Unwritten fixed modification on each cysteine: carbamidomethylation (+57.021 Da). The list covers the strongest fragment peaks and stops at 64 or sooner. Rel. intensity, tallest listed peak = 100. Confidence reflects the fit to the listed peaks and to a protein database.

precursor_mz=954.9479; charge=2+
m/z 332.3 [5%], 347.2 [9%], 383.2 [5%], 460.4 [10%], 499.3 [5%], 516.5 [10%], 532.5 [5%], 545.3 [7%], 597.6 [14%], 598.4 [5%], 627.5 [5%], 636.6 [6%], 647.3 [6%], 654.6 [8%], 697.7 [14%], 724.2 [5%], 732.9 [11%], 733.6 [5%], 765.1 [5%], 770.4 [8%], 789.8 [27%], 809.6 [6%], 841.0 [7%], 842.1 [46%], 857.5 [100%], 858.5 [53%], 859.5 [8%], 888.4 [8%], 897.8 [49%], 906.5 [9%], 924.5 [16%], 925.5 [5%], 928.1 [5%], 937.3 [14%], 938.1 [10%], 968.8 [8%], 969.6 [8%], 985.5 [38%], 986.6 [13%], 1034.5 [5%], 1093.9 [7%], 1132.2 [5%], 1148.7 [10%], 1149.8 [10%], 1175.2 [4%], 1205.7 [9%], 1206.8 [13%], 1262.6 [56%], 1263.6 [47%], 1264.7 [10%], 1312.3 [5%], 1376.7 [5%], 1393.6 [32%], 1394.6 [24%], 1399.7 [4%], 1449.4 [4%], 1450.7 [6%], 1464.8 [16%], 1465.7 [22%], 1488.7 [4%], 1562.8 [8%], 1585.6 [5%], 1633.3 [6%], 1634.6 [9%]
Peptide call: DSEIAMGGYQPYHLATR - high
Calculated monoisotopic mass: 1907.8836 Da; Share of listed intensity explained: 67%; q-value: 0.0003; Observed mass: 1907.881 Da; Order not shown by the fragments: S2-E3, P11-Y12, A15-R17
Peak labels:
332.3 → b3
347.2 → y3
460.4 → y4
516.5 → b5
597.6 → y5
598.4 → y5 iso1
647.3 → b6
697.7 → y12(2+)
732.9 → y13(2+)
789.8 → y14(2+)
857.5 → y7
858.5 → y7 iso1
897.8 → y16(2+)
906.5 → b9-18
924.5 → b9
925.5 → b9 iso1
985.5 → y8
986.6 → y8 iso1
1034.5 → b10-18
1148.7 → y9
1205.7 → y10
1262.6 → y11
1263.6 → y11 iso1
1376.7 → y12-17
1393.6 → y12
1394.6 → y12 iso1
1464.8 → y13
1562.8 → b14

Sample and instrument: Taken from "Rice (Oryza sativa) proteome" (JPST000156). Sample: Oryza sativa. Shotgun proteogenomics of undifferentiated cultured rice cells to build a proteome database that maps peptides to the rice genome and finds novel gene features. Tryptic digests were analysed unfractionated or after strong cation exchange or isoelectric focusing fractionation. Sample conditions: material: undifferentiated cultured cells; extract: tryptic digest. The digestion used trypsin. Which instrument? LTQ Orbitrap. Expect fragment mass errors of up to 0.5 m/z.